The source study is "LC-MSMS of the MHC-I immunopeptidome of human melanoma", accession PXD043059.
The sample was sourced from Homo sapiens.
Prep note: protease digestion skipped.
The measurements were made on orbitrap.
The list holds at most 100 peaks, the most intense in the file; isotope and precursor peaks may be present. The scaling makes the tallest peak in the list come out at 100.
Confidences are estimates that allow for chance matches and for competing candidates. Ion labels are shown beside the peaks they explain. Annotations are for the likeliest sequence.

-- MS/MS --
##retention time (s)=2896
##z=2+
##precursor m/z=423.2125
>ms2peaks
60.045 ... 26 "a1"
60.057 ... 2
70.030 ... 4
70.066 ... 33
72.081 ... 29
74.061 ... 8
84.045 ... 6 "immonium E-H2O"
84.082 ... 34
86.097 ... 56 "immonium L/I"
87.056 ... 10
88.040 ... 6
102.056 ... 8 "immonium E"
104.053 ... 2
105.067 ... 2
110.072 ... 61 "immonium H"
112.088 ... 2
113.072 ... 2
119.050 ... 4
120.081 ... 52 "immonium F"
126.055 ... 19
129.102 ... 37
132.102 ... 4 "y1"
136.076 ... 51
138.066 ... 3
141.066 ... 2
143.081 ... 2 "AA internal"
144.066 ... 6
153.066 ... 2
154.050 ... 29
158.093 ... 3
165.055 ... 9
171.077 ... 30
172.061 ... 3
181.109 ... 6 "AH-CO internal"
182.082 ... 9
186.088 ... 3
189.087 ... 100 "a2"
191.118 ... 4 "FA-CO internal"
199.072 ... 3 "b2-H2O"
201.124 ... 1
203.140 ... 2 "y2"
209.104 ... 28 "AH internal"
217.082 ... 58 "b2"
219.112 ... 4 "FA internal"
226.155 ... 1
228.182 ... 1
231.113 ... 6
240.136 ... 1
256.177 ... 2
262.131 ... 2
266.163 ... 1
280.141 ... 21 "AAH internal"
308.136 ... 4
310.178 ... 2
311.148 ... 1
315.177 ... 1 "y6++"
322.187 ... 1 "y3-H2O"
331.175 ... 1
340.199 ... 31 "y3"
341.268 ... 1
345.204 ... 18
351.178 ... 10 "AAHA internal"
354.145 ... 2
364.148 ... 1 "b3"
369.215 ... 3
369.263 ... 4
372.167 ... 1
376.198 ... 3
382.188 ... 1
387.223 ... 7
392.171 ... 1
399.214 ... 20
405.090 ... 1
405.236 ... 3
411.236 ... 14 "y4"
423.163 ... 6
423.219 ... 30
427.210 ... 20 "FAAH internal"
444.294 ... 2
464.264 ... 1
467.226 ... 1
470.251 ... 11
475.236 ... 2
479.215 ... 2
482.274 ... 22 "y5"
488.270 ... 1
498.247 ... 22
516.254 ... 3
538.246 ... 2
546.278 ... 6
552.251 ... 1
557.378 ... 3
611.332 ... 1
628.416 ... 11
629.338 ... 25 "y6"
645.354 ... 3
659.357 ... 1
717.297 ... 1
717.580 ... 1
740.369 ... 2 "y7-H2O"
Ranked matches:
- SEFAAHAL (0.99)
Formula: C38H56N10O12
Calculated mass: 844.4079 Da
Error: +3.0 ppm
Intensity explained: 51%
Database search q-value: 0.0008
From protein: Adenosine 3'-phospho 5'-phosphosulfate transporter 1 (SLC35B2, Q8TB61)
Location: 335-342
Protein's organism: Homo sapiens
Neutral mass: 844.410 Da